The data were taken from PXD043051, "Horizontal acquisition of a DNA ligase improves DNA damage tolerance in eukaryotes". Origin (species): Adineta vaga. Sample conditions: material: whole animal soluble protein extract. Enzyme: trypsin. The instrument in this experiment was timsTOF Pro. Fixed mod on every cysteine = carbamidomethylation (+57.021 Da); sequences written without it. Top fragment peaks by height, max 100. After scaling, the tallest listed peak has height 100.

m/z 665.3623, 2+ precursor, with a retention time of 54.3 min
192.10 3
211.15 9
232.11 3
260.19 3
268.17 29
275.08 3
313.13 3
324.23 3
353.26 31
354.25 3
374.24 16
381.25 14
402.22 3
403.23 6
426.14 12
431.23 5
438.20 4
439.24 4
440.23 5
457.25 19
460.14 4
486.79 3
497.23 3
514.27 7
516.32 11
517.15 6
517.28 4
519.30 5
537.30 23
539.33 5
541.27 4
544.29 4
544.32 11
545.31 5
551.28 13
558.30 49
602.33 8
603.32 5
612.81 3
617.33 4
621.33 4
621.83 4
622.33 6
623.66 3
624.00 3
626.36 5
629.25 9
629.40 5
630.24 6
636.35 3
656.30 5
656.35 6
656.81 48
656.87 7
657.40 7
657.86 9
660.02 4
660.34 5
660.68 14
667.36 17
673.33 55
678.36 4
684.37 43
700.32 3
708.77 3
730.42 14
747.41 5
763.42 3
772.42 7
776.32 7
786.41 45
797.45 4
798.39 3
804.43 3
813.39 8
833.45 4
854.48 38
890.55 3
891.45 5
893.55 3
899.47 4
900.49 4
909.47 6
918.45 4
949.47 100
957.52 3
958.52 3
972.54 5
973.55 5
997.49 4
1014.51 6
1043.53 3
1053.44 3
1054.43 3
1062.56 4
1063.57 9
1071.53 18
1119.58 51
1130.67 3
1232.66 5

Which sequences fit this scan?
PLGIYLDTPQGR (very strong, 99%)

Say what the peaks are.
211.15	b2
268.17	b3
353.26	a4
381.25	b4
439.24	y4-H2O
440.23	y4-NH3
457.25	y4
516.32	a5
541.27	y5-NH3
544.32	b5
551.28	y10-H2O 2+
558.30	y5
629.40	a6
656.30	y6-NH3
656.35	p-H2O 2+
657.40	b6
673.33	y6
772.42	b7
786.41	y7
949.47	y8
1062.56	y9
1119.58	y10
1232.66	y11

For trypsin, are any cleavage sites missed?
None present.

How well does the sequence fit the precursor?
Theoretical m/z = 665.3617, thus error = +0.9 ppm.